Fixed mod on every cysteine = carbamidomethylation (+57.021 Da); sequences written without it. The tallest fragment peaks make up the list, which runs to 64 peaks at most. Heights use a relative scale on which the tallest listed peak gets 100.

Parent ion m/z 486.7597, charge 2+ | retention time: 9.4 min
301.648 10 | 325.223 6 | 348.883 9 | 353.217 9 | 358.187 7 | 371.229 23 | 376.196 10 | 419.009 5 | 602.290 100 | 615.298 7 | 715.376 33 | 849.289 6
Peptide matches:
  EKLPESGGR (90%)
PTMs: none | Error: +1.3 ppm | Matched intensity: 86% | Cleavages seen: 3 of 8 | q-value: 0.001 | From protein: Laminin subunit alpha-1 (Lama1, P19137) | Stretches of unproven order: E1-K2, P4-E5, S6-R9
What each peak is:
- y4, 376.196
- y6 +PE, 602.290
- y6^2, 301.648
- y7 +L, 715.376
- y7^2, 358.187
- b3 +EKL, 371.229
- b3-H2O, 353.217

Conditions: The biological material was derived from Mus musculus. The study identifies proteins bound to the Nanog promoter in mouse embryonic stem cells using CAPTURE, a pull-down of biotinylated dCas9 on chromatin. Chromatin from EB5 cells expressing a Nanog promoter-targeting guide RNA (gRNA2) was compared with chromatin from cells expressing a control guide RNA targeting a Gal4 binding sequence (gRNA4). Proteins found only with gRNA2 were taken as Nanog promoter binders. Peptides were produced with trypsin as the protease. These are HCD spectra acquired on Q Exactive.